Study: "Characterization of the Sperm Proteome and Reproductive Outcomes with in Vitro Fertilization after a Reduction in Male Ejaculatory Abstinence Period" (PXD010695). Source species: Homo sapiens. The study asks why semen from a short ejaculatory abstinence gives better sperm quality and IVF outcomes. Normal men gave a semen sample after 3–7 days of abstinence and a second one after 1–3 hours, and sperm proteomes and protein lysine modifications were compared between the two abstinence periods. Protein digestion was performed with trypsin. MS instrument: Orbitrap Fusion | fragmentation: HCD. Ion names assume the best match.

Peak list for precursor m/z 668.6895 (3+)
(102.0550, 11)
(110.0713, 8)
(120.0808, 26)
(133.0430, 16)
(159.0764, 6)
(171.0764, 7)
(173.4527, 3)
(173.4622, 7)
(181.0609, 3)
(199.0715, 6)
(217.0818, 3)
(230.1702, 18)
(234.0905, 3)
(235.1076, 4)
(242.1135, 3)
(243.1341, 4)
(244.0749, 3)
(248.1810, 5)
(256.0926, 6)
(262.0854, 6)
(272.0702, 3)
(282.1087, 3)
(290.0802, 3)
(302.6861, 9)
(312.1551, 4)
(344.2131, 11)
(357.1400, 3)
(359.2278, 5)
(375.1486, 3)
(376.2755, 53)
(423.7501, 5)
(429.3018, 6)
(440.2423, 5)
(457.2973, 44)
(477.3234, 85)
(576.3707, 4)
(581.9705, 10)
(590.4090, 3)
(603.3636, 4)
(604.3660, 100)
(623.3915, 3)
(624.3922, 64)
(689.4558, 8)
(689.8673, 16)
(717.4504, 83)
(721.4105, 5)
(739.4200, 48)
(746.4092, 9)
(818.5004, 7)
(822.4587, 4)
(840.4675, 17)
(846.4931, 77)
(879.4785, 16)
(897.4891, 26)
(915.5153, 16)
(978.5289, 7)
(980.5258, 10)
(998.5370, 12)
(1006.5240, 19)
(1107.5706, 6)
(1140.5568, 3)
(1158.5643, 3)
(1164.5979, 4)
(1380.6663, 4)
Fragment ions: 604.3660 = b3, 477.3234 = y2, 717.4504 = b4, 846.4931 = b5, 624.3922 = y3, 376.2755 = y1, 739.4200 = y4, 457.2973 = b2, 897.4891 = y6, 120.0808 = Imm-F, 1006.5240 = b6, 230.1702 = tag ion, 840.4675 = y5, 133.0430 = Imm-C(cam), 879.4785 = y6-H2O, 998.5370 = y7, 344.2131 = b1, 102.0550 = Imm-E, 980.5258 = y7-H2O, 689.4558 = a4, 978.5289 = a6, 818.5004 = a5, 159.0764 = internal-TG, 429.3018 = a2, 1107.5706 = b7, 199.0715 = internal-TD-H2O, 262.0854 = internal-C[+57.0215]T, 440.2423 = y6-H2O^2+, 721.4105 = y4-H2O, 1380.6663 = b10, 576.3707 = a3, 243.1341 = internal-IE, 822.4587 = y5-H2O, 1164.5979 = b8, 375.1486 = internal-TGTD, 1140.5568 = y8-H2O, 290.0802 = internal-EC[+57.0215], 217.0818 = internal-TD, 1158.5643 = y8, 244.0749 = internal-C[+57.0215]T-H2O, 272.0702 = internal-EC[+57.0215]-H2O, 234.0905 = internal-C[+57.0215]T-CO
Sequences that fit:
1. [+229.1629]-NIFIEC[+57.0215]TGTDFTK[+229.1629] (confident)
Formula: C84[13C]8H144N18[15N]2O27S
Monoisotopic mass: 2003.0440 Da
Mass error: +1.4 ppm
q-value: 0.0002
Source protein: Phenylalanine--tRNA ligase beta subunit (FARSB, Q9NSD9)